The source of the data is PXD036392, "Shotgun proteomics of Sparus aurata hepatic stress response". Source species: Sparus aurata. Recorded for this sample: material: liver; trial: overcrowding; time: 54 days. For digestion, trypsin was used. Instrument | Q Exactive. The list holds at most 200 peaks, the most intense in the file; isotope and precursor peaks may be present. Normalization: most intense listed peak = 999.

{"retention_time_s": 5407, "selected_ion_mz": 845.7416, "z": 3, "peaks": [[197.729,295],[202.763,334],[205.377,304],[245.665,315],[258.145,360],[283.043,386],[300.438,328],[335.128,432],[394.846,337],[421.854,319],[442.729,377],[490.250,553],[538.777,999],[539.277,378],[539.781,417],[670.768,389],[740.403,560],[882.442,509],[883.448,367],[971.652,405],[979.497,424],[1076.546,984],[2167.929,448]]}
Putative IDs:
1. GLNIGPDTEGTAGFEPPPEQQQPR: 60%
Measured neutral mass: 2534.203 Da
Fragment matches: 490.250 [y8^2+], 538.777 [y9^2+], 539.277 [y9^2+ isotope], 539.781 [y9^2+ 2nd isotope], 882.442 [y7], 883.448 [y7 isotope], 979.497 [y8], 1076.546 [y9]